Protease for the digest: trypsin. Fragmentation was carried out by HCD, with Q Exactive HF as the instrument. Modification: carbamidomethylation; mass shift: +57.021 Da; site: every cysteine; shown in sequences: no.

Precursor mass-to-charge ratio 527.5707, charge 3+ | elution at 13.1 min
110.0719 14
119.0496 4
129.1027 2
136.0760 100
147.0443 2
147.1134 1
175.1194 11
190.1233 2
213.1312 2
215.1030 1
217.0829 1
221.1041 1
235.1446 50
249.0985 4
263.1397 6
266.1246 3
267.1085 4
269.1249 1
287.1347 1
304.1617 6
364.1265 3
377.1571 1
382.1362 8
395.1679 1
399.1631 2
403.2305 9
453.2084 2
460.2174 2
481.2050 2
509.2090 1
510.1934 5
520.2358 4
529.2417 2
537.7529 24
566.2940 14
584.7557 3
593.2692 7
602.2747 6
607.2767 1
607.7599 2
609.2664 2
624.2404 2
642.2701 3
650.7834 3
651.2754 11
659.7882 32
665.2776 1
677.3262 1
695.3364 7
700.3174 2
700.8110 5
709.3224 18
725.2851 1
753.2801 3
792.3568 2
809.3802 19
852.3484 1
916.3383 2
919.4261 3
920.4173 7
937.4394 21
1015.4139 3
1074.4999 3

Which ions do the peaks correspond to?
mz,ion
136.0760,immonium Y
235.1446,a2
659.7882,y10^2
537.7529,y8^2
937.4394,y7
809.3802,y6
709.3224,y11^2
110.0719,immonium H
566.2940,y4
651.2754,y10-NH3^2
175.1194,y1
403.2305,y3
382.1362,internal-DEH
920.4173,y7-NH3
593.2692,y9-H2O^2
695.3364,y5
602.2747,y9^2
263.1397,b2
304.1617,y2
700.8110,y11-NH3^2
510.1934,internal-DEHQ
267.1085,internal-EH
249.0985,internal-EH-H2O
650.7834,y10-H2O^2
364.1265,internal-DEH-H2O
1074.4999,y8
1015.4139,b8
919.4261,y7-H2O
266.1246,internal-HQ
529.2417,y8-NH3^2
481.2050,internal-VDEH
700.3174,y11-H2O^2
460.2174,y7-H2O^2
792.3568,y6-NH3
677.3262,y5-H2O
287.1347,y2-NH3
395.1679,internal-EHQ
509.2090,internal-EHQN
377.1571,internal-EHQ-H2O
215.1030,internal-VD

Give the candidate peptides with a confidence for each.
  YVDEHQNEYVER - high, 99%

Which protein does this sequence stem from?
Cytosolic non-specific dipeptidase isoform X1 (cndp2, A0AC58HXJ6), residues 10 to 21.

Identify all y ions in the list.
y1, y2, y3, y4, y5, y6, y7, y8, y9, y10 and y11.